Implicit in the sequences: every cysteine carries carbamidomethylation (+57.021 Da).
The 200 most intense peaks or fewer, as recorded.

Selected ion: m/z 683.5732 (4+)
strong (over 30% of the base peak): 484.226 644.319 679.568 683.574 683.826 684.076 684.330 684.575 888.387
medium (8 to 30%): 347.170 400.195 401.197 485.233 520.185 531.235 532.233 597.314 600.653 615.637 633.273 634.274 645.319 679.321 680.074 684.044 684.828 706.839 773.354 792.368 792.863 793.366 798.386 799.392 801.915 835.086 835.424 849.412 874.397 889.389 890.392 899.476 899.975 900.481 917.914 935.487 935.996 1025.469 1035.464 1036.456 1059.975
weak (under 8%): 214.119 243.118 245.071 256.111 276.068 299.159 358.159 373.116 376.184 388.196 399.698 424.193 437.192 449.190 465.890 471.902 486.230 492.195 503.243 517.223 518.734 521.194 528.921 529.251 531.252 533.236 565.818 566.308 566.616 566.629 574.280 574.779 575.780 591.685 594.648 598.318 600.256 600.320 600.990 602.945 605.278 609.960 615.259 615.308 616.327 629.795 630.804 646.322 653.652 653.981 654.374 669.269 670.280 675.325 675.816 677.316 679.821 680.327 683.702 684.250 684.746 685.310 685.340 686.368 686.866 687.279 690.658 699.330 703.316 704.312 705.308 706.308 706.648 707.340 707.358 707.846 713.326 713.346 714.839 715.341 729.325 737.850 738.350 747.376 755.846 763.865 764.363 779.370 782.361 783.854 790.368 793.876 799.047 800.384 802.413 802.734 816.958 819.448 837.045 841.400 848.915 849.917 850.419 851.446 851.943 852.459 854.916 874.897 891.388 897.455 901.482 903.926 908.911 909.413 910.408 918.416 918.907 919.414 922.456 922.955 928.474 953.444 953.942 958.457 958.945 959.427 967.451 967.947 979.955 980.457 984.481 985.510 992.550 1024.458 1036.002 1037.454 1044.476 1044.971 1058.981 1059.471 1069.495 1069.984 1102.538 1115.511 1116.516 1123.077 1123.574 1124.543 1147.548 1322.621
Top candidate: RGADMLEDFLGNHQYSVNSIHGDR
Assignment confidence: 99%
Calculated mass: 2730.2569 Da
Error: +2.5 ppm
Cleavages seen: 18 of 23
Neutral mass: 2730.264 Da
Labelled peaks: 683.826 = precursor++++ iso1 | 684.330 = precursor++++ iso3 | 684.076 = precursor++++ iso2 | 484.226 = y4 | 683.574 = precursor++++ | 679.568 = precursor-NH3++++ iso1 | 888.387 = b8 | 644.319 = b6 | 400.195 = b4 | 531.235 = b5 | 889.389 = b8 iso1 | 1035.464 = b9 | 917.914 = b16++ | 798.386 = y7 | 792.863 = b14++ | 679.321 = precursor-NH3++++ | 597.314 = y5 | 773.354 = b7 | 799.392 = y7 iso1 | 793.366 = b14++ iso1 | 792.368 = y14++ | 680.074 = precursor-NH3++++ iso3 | 485.233 = y4 iso1 | 532.233 = b5 iso1 | 615.637 = y16+++ iso1 | 706.839 = y12++ | 401.197 = b4 iso1 | 347.170 = y3 | 874.397 = b15++ | 645.319 = b6 iso1 | 890.392 = b8 iso2 | 908.911 = b16-H2O++ | 967.947 = b17++ iso1 | 918.416 = b16++ iso1 | 1024.458 = b18++ | 897.455 = y8 | 679.821 = precursor-NH3++++ iso2 | 1147.548 = y10 | 958.945 = b17-NH3++ | 967.451 = b17++ | 891.388 = b8 iso3 | 922.456 = y16++ | 574.779 = b10++ | 909.413 = b16-H2O++ iso1 | 598.318 = y5 iso1 | 486.230 = b13+++ | 616.327 = a6 | 764.363 = y13++ iso1 | 615.308 = y16+++ | 1044.476 = y18++ | 980.457 = y17++ iso1 | 529.251 = b14+++ iso1 | 874.897 = b15++ iso1 | 629.795 = y11-NH3++ | 984.481 = y9 | 979.955 = y17++ | 922.955 = y16++ iso1 | 783.854 = b14-H2O++ | 707.340 = y12++ iso1 | 848.915 = y15++ | 1058.981 = b19-H2O++ | 1124.543 = b20++ | 707.846 = y12++ iso2 | 1044.971 = y18++ iso1 | 358.159 = int. LED | 528.921 = b14+++ | 399.698 = y7++ | 299.159 = y5++ | 1115.511 = b20-H2O++ | 646.322 = b6 iso2 | 958.457 = b17-H2O++ | 574.280 = y10++ | 653.652 = y17+++ | 437.192 = int. GNHQ | 503.243 = a5 | 533.236 = b5 iso2 | 214.119 = int. VN | 763.865 = y13++

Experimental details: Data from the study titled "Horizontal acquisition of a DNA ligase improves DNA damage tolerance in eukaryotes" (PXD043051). This one is from Adineta vaga. Recorded for this sample: material: whole animal soluble protein extract. Enzyme: trypsin. Tandem mass spectra were obtained on timsTOF Pro.